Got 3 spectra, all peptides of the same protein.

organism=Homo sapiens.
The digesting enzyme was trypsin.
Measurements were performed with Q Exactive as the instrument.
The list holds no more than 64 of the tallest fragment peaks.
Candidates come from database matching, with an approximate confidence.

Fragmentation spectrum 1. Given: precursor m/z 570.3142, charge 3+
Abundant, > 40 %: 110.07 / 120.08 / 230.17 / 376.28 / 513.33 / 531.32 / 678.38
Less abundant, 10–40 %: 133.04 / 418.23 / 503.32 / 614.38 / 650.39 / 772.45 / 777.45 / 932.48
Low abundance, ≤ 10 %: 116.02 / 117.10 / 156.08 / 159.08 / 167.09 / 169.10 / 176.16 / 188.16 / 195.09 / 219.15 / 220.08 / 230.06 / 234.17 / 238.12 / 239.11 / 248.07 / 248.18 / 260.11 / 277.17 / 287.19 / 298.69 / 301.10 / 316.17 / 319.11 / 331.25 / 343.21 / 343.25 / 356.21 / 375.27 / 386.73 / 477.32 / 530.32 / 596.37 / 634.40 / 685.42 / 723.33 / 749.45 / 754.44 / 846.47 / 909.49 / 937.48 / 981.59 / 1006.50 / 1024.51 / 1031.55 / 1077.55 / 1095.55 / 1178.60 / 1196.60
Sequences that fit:
1. (tmt)-GMIFVC(cam)SATHK(tmt), probability 99%
Fragment ions:
110.07 Imm-H
120.08 Imm-F
133.04 Imm-C(cam)
159.08 int SA
220.08 int C(cam)S-CO
230.06 int C(cam)S-H2O
230.17 intact tag
239.11 int TH
248.07 int C(cam)S
260.11 int VC(cam)
287.19 b1
298.69 y3-H2O++
301.10 int C(cam)SA-H2O
319.11 int C(cam)SA
343.21 y4++
376.28 y1
386.73 y5++
418.23 b2
503.32 a3
513.33 y2
531.32 b3
596.37 y3-H2O
614.38 y3
650.39 a4
678.38 b4
685.42 y4
749.45 a5
754.44 y5-H2O
772.45 y5
777.45 b5
909.49 a6
932.48 y6
937.48 b6
1006.50 b7-H2O
1024.51 b7
1031.55 y7
1077.55 b8-H2O
1095.55 b8
1196.60 b9

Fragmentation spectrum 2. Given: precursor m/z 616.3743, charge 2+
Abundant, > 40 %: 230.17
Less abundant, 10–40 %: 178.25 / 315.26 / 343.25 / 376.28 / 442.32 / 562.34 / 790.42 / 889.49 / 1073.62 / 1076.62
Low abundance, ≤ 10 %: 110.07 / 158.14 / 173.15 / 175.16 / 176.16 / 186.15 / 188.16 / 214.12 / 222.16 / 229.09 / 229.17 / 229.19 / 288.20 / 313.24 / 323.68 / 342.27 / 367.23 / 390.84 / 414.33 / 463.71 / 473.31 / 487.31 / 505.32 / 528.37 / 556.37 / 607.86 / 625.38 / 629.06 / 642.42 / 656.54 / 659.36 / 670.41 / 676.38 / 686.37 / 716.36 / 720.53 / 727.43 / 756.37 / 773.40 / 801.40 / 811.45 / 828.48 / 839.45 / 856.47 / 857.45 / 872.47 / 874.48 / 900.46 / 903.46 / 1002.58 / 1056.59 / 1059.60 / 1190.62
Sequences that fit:
1. (tmt)-LVNNGEK(tmt), probability 99%
Fragment ions:
214.12 int VN
229.09 int NN
230.17 intact tag
315.26 a1
343.25 b1
376.28 y1
414.33 a2
442.32 b2
487.31 y2-H2O
505.32 y2
528.37 a3
556.37 b3
562.34 y3
607.86 precursor-NH3++
642.42 a4
659.36 y4-NH3
670.41 b4
676.38 y4
727.43 b5
773.40 y5-NH3
790.42 y5
828.48 a6
839.45 b6-NH3
856.47 b6
872.47 y6-NH3
889.49 y6

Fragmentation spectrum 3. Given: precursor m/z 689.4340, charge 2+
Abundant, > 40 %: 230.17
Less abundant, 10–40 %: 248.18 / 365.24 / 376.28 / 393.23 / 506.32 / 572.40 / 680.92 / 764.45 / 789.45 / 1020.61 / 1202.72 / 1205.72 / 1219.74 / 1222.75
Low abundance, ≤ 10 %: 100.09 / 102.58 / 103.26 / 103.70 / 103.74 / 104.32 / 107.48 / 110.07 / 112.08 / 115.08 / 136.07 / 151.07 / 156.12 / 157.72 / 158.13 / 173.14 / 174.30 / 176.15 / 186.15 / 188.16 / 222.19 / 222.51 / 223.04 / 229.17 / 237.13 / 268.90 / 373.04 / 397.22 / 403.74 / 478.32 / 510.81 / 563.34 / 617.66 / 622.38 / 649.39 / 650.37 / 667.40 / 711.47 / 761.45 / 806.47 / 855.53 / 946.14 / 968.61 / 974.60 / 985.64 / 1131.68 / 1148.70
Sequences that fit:
1. (tmt)-YLGSRPVK(tmt), probability 98%
Fragment ions:
230.17 intact tag
365.24 a1
376.28 y1
393.23 b1
403.74 b5++
478.32 a2
506.32 b2
563.34 b3
572.40 y3
622.38 a4
650.37 b4
680.92 precursor-NH3++
711.47 y4-NH3
789.45 b5-NH3
806.47 b5
855.53 y6-NH3
968.61 y7-NH3
985.64 y7

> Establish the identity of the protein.
Splicing factor 3B subunit 3 (SF3B3, Q15393).

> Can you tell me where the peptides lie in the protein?
GMIFVCSATHK (284-294), YLGSRPVK (693-700), LVNNGEK (930-936).

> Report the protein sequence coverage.
Of 1217 residues, they cover 26 (2%).